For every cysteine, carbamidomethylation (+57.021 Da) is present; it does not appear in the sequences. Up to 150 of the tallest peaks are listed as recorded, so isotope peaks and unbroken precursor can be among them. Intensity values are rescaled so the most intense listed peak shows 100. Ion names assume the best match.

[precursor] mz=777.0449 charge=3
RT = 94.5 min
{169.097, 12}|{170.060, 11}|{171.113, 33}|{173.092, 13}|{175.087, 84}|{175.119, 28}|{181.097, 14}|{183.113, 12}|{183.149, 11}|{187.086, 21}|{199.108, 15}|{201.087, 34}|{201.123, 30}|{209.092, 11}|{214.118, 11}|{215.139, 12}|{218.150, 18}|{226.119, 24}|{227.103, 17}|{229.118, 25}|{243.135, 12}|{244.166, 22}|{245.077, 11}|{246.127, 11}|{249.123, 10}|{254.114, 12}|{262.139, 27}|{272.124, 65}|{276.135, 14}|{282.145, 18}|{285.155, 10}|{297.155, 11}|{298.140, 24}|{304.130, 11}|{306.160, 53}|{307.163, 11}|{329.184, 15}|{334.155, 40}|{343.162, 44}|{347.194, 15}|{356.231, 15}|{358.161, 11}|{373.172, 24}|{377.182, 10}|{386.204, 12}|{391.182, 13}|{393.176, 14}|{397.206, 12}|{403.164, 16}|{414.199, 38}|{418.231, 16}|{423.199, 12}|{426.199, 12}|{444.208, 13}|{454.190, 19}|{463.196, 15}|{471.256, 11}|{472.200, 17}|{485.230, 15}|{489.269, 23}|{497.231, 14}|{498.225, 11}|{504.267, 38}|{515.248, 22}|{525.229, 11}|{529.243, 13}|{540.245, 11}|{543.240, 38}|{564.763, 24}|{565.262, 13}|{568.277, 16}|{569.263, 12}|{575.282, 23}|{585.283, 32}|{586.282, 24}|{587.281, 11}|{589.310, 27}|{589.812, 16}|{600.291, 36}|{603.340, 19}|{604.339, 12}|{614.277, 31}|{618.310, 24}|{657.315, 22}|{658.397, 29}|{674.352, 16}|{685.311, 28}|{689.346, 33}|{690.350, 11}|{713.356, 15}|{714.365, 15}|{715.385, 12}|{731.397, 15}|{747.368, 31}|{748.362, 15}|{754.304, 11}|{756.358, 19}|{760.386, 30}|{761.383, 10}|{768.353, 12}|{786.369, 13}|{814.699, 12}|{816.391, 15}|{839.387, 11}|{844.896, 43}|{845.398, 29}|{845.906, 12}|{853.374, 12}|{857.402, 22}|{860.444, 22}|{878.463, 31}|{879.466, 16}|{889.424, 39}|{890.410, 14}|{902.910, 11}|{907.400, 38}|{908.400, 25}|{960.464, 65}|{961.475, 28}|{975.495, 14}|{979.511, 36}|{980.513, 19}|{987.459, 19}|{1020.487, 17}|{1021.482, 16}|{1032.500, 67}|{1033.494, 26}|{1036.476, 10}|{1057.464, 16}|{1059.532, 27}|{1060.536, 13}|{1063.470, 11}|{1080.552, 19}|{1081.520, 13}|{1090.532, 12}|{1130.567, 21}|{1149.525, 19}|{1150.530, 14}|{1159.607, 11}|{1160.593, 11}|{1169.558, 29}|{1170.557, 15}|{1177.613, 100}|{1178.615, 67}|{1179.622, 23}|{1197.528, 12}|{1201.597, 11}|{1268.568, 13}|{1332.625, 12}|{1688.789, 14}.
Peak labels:
y2 218.150
y3 347.194
y4 418.231
y5 489.269
y6 618.310
y7 689.346
y8 760.386
y9 889.424
y10 960.464
y11 1059.532
y12 1130.567
y13 1201.597
b3 272.124
b4 343.162
b5 414.199
b6 543.240
b7 614.277
b8 685.311
b9 756.358
b10 857.402
y2-NH3 201.123
y3-H2O 329.184
y5-H2O 471.256
y6-H2O 600.291
y23-H2O(2+) 1020.487
b3-H2O 254.114
b6-H2O 525.229
b10-H2O 839.387
a5 386.204
a6 515.248
a7 586.282
AAA internal 214.118
ATAE internal 373.172
a7 iso1 587.281
y7 iso1 690.350
y8 iso1 761.383
y10 iso1 961.475
y11 iso1 1060.536
First choice: AAEAAEAAATAEAAAVAEAAEAAEAK, very strong
Elemental formula: C96H157N27O40
Theoretical neutral mass: 2328.1081 Da
Intensity explained: 29%
Protein match: Uncharacterized protein (PANT1444_LOCUS12415, A0A7S0ESU8)
Species: Phaeocystis antarctica
Residues the ladder does not order: A1-E3, A11-A13, A25-K26
Looks chimeric with: NKIDEFCLEPTTFQVLEDK, charge 3, m/z 776.05; its peaks: y2 262.139, b3 356.231, y3 391.182, y4 504.267, y6 731.397, b6 747.368, y7 878.463, b7 907.400, y8 979.511, y9 1080.552, b9 1149.525, y10 1177.613

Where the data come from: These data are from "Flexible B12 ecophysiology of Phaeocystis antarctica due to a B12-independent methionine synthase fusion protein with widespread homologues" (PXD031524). This one is from Phaeocystis antarctica. The enzyme used for digestion was trypsin. The instrument was Q Exactive.